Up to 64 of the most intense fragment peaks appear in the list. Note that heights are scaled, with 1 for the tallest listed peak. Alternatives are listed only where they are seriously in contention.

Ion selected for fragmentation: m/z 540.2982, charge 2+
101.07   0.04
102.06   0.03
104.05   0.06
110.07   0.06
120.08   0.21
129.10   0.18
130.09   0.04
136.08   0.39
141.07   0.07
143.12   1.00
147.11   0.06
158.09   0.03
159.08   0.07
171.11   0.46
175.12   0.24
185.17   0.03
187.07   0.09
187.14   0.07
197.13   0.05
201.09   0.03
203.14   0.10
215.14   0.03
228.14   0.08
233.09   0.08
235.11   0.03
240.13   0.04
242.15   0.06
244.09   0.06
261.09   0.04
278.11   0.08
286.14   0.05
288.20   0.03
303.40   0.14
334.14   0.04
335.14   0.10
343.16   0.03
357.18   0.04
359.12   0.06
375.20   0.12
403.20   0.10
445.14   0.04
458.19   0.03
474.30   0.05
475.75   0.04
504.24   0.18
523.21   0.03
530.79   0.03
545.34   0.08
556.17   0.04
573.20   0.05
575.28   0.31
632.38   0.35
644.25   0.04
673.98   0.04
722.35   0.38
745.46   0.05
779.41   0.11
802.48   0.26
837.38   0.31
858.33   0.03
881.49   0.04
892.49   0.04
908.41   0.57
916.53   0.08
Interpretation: YNGLSASVLR (confident, 99%)
Molecular formula: C47H78N14O15
Calculated mass: 1078.5771 Da
Precursor error: +4.4 ppm
Matched intensity: 23%
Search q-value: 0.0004
Protein's organism: Drosophila melanogaster
Order not fixed by the main ion series: S7-V8
Assigned peaks: 136.08 [immonium Y]; 632.38 [y6]; 802.48 [y8]; 175.12 [y1]; 335.14 [b3]; 916.53 [y9]; 545.34 [y5]; 278.11 [b2]; 745.46 [y7]; 474.30 [y4]; 261.09 [b2-NH3]; 288.20 [y2]; 158.09 [y1-NH3]

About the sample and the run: The sample is from Drosophila melanogaster. Protease: trypsin. Precursor fragmentation: HCD.